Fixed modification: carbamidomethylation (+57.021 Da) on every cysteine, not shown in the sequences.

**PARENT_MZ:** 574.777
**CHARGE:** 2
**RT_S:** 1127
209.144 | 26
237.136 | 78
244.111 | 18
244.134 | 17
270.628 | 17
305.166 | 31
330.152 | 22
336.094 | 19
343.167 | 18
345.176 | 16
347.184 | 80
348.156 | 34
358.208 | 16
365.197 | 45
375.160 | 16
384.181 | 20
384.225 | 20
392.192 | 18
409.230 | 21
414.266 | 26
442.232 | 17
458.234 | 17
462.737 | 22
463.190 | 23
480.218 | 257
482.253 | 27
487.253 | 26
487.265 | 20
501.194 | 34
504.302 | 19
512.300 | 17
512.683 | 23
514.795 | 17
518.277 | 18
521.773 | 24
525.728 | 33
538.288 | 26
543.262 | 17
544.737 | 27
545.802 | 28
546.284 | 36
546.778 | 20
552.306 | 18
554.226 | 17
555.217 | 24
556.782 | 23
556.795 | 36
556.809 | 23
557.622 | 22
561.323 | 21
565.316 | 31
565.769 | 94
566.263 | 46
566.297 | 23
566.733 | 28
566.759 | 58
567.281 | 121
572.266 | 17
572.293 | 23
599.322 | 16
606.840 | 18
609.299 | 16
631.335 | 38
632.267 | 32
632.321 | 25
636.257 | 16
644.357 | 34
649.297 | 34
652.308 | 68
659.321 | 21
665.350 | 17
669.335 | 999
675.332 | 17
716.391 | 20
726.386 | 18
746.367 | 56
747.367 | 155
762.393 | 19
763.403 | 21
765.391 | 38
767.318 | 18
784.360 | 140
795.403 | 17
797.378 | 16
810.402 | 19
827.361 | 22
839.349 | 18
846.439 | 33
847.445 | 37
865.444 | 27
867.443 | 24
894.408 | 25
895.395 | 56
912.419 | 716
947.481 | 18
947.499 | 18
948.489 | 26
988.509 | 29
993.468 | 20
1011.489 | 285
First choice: HVQDPYSFR (0.99)
Modified residues: none
Formula: C52H73N15O15
Theoretical neutral mass: 1147.5411 Da
Share of listed intensity explained: 59%
Bond coverage: 6 of 8
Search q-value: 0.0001
Observed mass: 1147.539 Da
Assigned peaks:
237.14	b2
305.17	y2-NH3
347.18	b3-H2O
348.16	int PYS
365.20	b3
392.19	y3-NH3
463.19	b4-NH3
480.22	b4
565.77	parent-H2O²⁺
566.26	parent-NH3²⁺
572.29	y4
652.31	y5-NH3
669.34	y5
784.36	y6
827.36	b7
894.41	y7-H2O
895.40	y7-NH3
912.42	y7
993.47	y8-H2O
1011.49	y8

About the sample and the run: Species of origin: Flavobacterium sp. F52. Conditions of this sample: material: whole cells; medium: minimal A medium with glucose. Proteins were cut into peptides with trypsin. The mass spectrometer used for acquisition was Orbitrap Fusion.